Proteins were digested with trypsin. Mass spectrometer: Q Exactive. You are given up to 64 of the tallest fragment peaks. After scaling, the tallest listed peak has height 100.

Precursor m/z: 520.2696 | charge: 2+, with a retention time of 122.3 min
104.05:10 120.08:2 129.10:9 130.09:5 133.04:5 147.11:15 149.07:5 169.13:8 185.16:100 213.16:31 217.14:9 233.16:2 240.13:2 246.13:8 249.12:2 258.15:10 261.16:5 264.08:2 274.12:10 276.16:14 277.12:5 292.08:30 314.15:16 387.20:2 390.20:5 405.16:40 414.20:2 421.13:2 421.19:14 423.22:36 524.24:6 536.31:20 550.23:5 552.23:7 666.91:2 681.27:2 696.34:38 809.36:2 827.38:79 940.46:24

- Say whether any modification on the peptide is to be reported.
  Yes, list carbamidomethylation on C4.

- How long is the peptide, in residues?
  The peptide is 8 residues long.

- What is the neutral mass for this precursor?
  1038.525 Da, found by subtracting 1.00728 from the m/z and multiplying the difference by 2.

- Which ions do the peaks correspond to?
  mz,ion
147.11,y1+
276.16,y2+
423.22,y3+
536.31,y4+
696.34,y5+
827.38,y6+
414.20,y6++
940.46,y7+
213.16,b2+
129.10,y1-H2O+
130.09,y1-NH3+
258.15,y2-H2O+
809.36,y6-H2O+
185.16,a2+
233.16,internal LF-CO
246.13,internal C(cam)L-CO
249.12,internal FE-CO
261.16,internal LF
264.08,internal MC(cam)-CO
274.12,internal C(cam)L
277.12,internal FE
292.08,internal MC(cam)
390.20,internal LFE
405.16,internal LMC(cam)
421.19,internal C(cam)LF
550.23,internal C(cam)LFE
552.23,internal MC(cam)LF
104.05,immonium M
120.08,immonium F
133.04,immonium C(cam)

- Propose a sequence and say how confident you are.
  VLMC(cam)LFEK
Assignment confidence: 0.99
Other contenders: none close

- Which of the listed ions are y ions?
  y1, y2, y3, y4, y5, y6 and y7.

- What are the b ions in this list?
  b2.